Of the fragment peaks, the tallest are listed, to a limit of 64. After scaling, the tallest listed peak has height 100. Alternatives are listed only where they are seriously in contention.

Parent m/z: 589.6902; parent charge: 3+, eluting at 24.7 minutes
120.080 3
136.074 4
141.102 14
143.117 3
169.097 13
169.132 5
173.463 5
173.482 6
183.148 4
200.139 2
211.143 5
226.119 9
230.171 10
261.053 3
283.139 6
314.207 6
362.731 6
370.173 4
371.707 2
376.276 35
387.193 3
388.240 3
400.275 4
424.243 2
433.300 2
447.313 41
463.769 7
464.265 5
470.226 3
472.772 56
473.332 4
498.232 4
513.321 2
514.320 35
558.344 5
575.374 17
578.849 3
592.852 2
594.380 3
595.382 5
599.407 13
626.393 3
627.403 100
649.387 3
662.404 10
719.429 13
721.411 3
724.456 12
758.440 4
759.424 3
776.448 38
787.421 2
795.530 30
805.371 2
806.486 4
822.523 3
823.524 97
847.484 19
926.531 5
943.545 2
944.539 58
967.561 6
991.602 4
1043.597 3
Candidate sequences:
  [+229.1629]-GINLPVPAGGSQAK[+229.1629]	near certain
Modified residues: a TMT 6/10/11-plex tag on the N-terminus and a TMT 6/10/11-plex tag on K14 | Theoretical neutral mass: 1766.0456 Da | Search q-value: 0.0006 | Source protein: Uncharacterized protein (CHLRE_02g102050v5, A0A2K3E2D1) | Position in protein: 811-824 | Neutral mass: 1766.049 Da | Order not fixed by the main ion series: G1-I2
Fragment matches: y1+ (376.28); y2+ (447.31); y3+ (575.37); y4+ (662.40); y5+ (719.43); y6+ (776.45); y7+ (847.48); y7++ (424.24); y8+ (944.54); y8++ (472.77); y9+ (1043.60); b2+ (400.28); b3+ (514.32); b4+ (627.40); b5+ (724.46); b6+ (823.52); y3-NH3+ (558.34); y6-H2O+ (758.44); y6-NH3+ (759.42); y8-H2O+ (926.53); y8-H2O++ (463.77); a4+ (599.41); a6+ (795.53); internal PA-CO (141.10); internal PA (169.10); internal LP-CO (183.15); internal LP (211.14); internal PAG (226.12); internal PAGG (283.14); internal PAGGS (370.17); internal PAGGSQ (498.23); cleaved tag (230.17)

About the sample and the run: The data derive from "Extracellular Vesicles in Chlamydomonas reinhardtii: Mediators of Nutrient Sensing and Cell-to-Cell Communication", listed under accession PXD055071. The material is from Chlamydomonas reinhardtii. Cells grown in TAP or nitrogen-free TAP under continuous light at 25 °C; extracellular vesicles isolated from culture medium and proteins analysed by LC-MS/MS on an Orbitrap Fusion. Sample conditions: material: extracellular vesicles from culture medium. Protein cleavage by trypsin. Which instrument and fragmentation? Orbitrap Fusion and HCD.